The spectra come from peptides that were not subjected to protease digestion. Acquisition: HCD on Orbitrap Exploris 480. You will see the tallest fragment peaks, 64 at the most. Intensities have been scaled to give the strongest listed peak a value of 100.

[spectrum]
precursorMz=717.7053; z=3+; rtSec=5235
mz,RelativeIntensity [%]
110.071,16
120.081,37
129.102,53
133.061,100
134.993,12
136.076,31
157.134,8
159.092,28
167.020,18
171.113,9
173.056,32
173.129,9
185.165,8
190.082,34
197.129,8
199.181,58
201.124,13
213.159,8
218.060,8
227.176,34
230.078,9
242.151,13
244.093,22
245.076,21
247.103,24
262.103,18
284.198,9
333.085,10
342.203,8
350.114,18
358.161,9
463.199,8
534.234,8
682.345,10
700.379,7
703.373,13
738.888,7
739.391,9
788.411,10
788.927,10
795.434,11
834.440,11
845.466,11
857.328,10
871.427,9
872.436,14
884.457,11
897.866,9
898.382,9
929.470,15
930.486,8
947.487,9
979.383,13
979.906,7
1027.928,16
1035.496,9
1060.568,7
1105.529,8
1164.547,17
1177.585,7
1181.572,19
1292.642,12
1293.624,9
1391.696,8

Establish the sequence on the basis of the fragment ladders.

Precursor neutral mass is 2150.094 Da (m/z 717.7053, charge state 3+).

The y ladder begins at 19.018 (water plus a proton) and is read from the C-terminus:
y1 133.061: +114.043 = N
y2 190.082: +57.021 = G
y3 247.103: +57.021 = G
y4 350.114: +103.011 = C
y5 463.199: +113.085 = L/I
y6 534.234: +71.035 = A
The gap from the last y ion to the whole peptide (MH+) is 1616.87, which corresponds to residues not identified by this step

We read the b series from the N-terminus, starting from a proton (1.007):
b2 227.176: +226.169 = a mass that would fit L/I + L/I
b3 342.203: +115.027 = D
b? 700.379: +358.176 = residues not identified by this step
b? 872.436: +172.057 = a gap that fits D + G (order open)
b? 1035.496: +163.060 = Y
b? 1164.547: +129.051 = E
b? 1292.642: +128.095 = K

Across the two ladders, b 1292.642 to the complement of y 534.234: 325.23 = residues not identified by this step

What the steps support is {226.169}D{358.176}{172.057}YEK{325.23}ALCGGN; they leave the rest open. Each L may be isoleucine.

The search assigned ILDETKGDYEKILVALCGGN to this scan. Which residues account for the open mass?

- IL: calculated 226.168, observed 226.169
- ETK: calculated 358.185, observed 358.176
- GD: calculated 172.048, observed 172.057
- ILV: calculated 325.237, observed 325.23
Peptide mass: 2150.093 Da (calculated).

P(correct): 0.99
Peak assignments: 133.061 = y(1) | 190.082 = y(2) | 247.103 = y(3) | 350.114 = y(4) | 463.199 = y(5) | 534.234 = y(6) | 227.176 = b(2) | 342.203 = b(3) | 700.379 = b(6) | 872.436 = b(8) | 1035.496 = b(9) | 1164.547 = b(10) | 1292.642 = b(11) | 703.373 = b(12)^2+ | 173.056 = y(2)-17 | 230.078 = y(3)-17 | 333.085 = y(4)-17 | 739.391 = b(7)-18 | 199.181 = a(2) | 171.113 = VA internal | 185.165 = LV-28 internal | 213.159 = LV internal | 218.060 = CGG internal | 245.076 = DE internal | 284.198 = LVA internal | 358.161 = LDE internal | 136.076 = imm Y